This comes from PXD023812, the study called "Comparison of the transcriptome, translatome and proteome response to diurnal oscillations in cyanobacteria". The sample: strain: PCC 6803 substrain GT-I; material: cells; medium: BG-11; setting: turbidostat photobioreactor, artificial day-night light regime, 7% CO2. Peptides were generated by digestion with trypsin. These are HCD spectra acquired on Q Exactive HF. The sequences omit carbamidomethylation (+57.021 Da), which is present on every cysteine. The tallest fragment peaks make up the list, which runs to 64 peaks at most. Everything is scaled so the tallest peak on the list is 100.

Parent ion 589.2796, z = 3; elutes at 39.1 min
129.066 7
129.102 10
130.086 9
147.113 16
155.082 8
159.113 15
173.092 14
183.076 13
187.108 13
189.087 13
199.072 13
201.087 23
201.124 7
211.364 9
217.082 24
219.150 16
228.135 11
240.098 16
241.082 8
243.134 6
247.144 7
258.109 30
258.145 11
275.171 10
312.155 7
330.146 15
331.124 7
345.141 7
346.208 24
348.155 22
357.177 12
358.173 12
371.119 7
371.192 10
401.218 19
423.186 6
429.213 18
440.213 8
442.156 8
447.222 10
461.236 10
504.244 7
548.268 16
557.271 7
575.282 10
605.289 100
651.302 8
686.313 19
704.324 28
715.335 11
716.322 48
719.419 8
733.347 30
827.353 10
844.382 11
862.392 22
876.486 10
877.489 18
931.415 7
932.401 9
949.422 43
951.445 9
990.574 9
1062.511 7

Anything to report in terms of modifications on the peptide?
No modification to report.

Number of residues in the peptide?
The peptide is 16 residues long.

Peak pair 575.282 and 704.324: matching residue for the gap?
Gap of 129.042 observed, consistent with residue mass 129.043 for glutamate (E).

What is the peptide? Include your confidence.
EAFVQELSEQGSDAQK
Conf.: almost certain
Competing matches: none

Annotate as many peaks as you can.
y1 at 147.113, y2 at 275.171, y3 at 346.208, y4 at 461.236, y5 at 548.268, y6 at 605.289, y7 at 733.347, y8 at 862.392, y9 at 949.422, y10 at 1062.511, b2 at 201.087, b3 at 348.155, b4 at 447.222, b5 at 575.282, b6 at 704.324, y1-H2O at 129.102, y1-NH3 at 130.086, y2-NH3 at 258.145, y7-H2O at 715.335, y7-NH3 at 716.322, y7-H2O²⁺ at 358.173, y8-H2O at 844.382, y8-NH3²⁺ at 423.186, y9-H2O at 931.415, y9-NH3 at 932.401, y12-H2O²⁺ at 651.302, b2-H2O at 183.076, b3-H2O at 330.146, b4-H2O at 429.213, b5-H2O at 557.271, b6-H2O at 686.313, a2 at 173.092, int SE-CO at 189.087, int SE-H2O at 199.072, int LS at 201.124, int SE at 217.082, int FV-CO at 219.150, int VQ at 228.135, int QE-H2O at 240.098, int EL at 243.134, int FV at 247.144, int QE at 258.109, int GSDA at 331.124, int SEQ at 345.141, int VQE at 357.177, int QEL at 371.192, int FVQE at 504.244

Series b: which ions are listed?
b2, b3, b4, b5 and b6.

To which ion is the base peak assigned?
Ion y6 is the peak at m/z 605.289: the last 6 residues (GSDAQK), charge 1+.

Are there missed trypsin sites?
Zero missed sites.